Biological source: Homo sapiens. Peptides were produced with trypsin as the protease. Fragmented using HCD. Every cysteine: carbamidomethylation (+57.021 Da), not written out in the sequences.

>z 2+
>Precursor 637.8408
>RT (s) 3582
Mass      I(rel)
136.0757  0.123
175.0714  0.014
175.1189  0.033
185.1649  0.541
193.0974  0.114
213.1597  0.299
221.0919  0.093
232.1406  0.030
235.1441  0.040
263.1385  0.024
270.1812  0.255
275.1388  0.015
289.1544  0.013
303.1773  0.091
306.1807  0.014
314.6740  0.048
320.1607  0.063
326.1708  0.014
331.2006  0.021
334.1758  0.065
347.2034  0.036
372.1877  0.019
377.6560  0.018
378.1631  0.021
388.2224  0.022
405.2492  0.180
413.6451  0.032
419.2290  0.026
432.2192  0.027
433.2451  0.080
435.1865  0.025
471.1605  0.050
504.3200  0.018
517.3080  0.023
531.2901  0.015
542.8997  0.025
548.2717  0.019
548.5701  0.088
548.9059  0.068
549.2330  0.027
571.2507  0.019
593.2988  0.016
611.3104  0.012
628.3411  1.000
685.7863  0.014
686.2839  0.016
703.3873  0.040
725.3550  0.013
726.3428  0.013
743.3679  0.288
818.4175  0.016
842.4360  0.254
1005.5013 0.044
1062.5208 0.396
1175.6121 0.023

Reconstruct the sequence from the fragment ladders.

For the precursor at m/z 637.8408 in charge state 2+, the neutral mass is 1273.667 Da.

y series read C-terminus first; origin at water plus a proton (19.018):
y1 175.1189: +156.1011 = R
y2 232.1406: +57.0217 = G
y3 303.1773: +71.0367 = A
y4 432.2192: +129.0419 = E
y5 531.2901: +99.0709 = V
y6 628.3411: +97.0510 = P
y7 743.3679: +115.0268 = D
y8 842.4360: +99.0681 = V
y9 1005.5013: +163.0653 = Y
y10 1062.5208: +57.0195 = G
y11 1175.6121: +113.0913 = L/I
Taking the last y ion from MH+ leaves 99.06 = V

From a start of one proton (1.007), the b ions read from the N-terminal end:
b2 213.1597: +212.1524 = a gap that fits L/I + V (order open)
b3 270.1812: +57.0215 = G
b4 433.2451: +163.0639 = Y

The peptide in the match is VLGYVDPVEAGR, at 1273.667 Da by calculation. Note that the steps do not separate L from I.

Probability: 0.99
What each peak is:
628.3411	y6
185.1649	a2
1062.5208	y10
213.1597	b2
743.3679	y7
270.1812	b3
842.4360	y8
405.2492	a4
136.0757	immonium Y
193.0974	int(GY-CO)
221.0919	int(GY)
303.1773	y3
433.2451	b4
334.1758	int(LGY)
320.1607	int(GYV)
314.6740	y6++
1005.5013	y9
235.1441	int(YV-CO)
175.1189	y1
232.1406	y2
432.2192	y4
435.1865	int(GYVD)
263.1385	int(YV)
1175.6121	y11
378.1631	int(YVD)
372.1877	y7++
531.2901	y5
326.1708	int(PVE)
725.3550	y7-H2O
726.3428	y7-NH3
611.3104	y6-NH3